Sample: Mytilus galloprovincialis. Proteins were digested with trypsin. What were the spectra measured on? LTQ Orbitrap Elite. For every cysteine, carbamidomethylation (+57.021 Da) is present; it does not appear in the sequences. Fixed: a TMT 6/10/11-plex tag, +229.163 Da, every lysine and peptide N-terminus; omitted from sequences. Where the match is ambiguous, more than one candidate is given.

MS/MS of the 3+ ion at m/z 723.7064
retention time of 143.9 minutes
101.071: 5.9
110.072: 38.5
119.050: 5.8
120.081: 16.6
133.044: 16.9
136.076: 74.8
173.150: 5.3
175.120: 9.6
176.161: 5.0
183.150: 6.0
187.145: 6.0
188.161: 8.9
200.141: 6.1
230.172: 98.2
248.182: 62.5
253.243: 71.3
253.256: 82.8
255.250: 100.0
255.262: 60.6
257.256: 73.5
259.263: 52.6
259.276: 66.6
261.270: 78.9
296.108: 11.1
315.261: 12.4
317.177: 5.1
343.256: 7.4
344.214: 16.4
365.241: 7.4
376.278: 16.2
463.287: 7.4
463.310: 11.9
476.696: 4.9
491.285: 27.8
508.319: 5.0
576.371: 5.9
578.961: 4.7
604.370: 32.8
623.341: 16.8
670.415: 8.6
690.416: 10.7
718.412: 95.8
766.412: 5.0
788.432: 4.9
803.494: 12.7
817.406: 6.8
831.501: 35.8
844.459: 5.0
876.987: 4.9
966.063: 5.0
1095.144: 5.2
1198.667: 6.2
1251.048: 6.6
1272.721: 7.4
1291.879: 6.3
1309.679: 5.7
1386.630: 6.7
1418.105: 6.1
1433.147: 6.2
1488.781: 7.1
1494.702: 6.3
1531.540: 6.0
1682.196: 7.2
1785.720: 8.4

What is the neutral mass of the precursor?
In daltons, 2168.097, from (m/z − 1.00728) × 3.

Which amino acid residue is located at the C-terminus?
The residue is lysine (K).

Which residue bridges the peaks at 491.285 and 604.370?
The step is 113.085; leucine or isoleucine (L/I) has residue mass 113.084 and matches it.

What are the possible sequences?
NFLNLYCYQTCSK
Confidence in the match: very strong, 99%

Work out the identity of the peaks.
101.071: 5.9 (Q immonium)
110.072: 38.5 (?)
119.050: 5.8 (?)
120.081: 16.6 (F immonium)
133.044: 16.9 (C(cam) immonium)
136.076: 74.8 (Y immonium)
173.150: 5.3 (?)
175.120: 9.6 (?)
176.161: 5.0 (?)
183.150: 6.0 (?)
187.145: 6.0 (?)
188.161: 8.9 (?)
200.141: 6.1 (?)
230.172: 98.2 (whole tag)
248.182: 62.5 (?)
253.243: 71.3 (?)
253.256: 82.8 (?)
255.250: 100.0 (?)
255.262: 60.6 (?)
257.256: 73.5 (?)
259.263: 52.6 (?)
259.276: 66.6 (?)
261.270: 78.9 (?)
296.108: 11.1 (?)
315.261: 12.4 (?)
317.177: 5.1 (?)
343.256: 7.4 (?)
344.214: 16.4 (b(1))
365.241: 7.4 (?)
376.278: 16.2 (y(1))
463.287: 7.4 (a(2))
463.310: 11.9 (y(2))
476.696: 4.9 (?)
491.285: 27.8 (b(2))
508.319: 5.0 (?)
576.371: 5.9 (a(3))
578.961: 4.7 (?)
604.370: 32.8 (b(3))
623.341: 16.8 (y(3))
670.415: 8.6 (?)
690.416: 10.7 (a(4))
718.412: 95.8 (b(4))
766.412: 5.0 (?)
788.432: 4.9 (?)
803.494: 12.7 (?)
817.406: 6.8 (?)
831.501: 35.8 (b(5))
844.459: 5.0 (?)
876.987: 4.9 (?)
966.063: 5.0 (?)
1095.144: 5.2 (?)
1198.667: 6.2 (?)
1251.048: 6.6 (?)
1272.721: 7.4 (?)
1291.879: 6.3 (?)
1309.679: 5.7 (?)
1386.630: 6.7 (?)
1418.105: 6.1 (?)
1433.147: 6.2 (?)
1488.781: 7.1 (?)
1494.702: 6.3 (?)
1531.540: 6.0 (?)
1682.196: 7.2 (?)
1785.720: 8.4 (?)

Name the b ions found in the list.
b1, b2, b3, b4 and b5.

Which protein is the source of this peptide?
Niemann-Pick C1 protein (MGAL_10B056956, A0A8B6FCZ5), residues 109 to 121.

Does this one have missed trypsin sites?
No site was missed.